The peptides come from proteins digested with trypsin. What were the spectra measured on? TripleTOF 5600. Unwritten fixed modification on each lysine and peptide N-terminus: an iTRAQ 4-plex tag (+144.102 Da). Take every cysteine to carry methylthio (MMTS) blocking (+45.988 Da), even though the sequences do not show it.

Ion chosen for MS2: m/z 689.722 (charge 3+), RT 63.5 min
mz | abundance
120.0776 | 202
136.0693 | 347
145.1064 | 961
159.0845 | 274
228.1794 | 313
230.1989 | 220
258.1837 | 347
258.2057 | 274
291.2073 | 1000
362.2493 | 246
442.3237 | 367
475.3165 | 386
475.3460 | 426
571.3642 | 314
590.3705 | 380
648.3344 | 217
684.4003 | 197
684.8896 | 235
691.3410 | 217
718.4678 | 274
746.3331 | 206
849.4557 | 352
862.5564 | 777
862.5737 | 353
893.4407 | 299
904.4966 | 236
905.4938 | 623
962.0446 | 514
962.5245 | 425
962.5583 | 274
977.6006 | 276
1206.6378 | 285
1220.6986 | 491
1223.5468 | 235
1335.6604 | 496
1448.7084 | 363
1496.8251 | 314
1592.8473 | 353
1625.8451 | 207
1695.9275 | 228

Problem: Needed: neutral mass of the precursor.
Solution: Applying (m/z − 1.00728) × 3 yields 2066.144 Da.

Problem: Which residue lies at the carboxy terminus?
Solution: Lysine, K.

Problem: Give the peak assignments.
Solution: {"362.2493": "y2 +AK", "475.3460": "y3 +L", "590.3705": "y4 +D", "862.5564": "y5 +K", "977.6006": "y6 +D", "1220.6986": "y8 +GW", "684.4003": "y9(2+) +F", "1496.8251": "y10 +E", "1625.8451": "y11 +E", "905.4938": "y13(2+) +LA", "442.3237": "b3 +ILA", "571.3642": "b4 +E", "904.4966": "b7 +EFG", "1592.8473": "b11", "230.1989": "a1"}

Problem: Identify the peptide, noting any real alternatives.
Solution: ILAEEFGWDKDLAK (confidence 99%)

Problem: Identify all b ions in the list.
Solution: b3, b4, b7 and b11.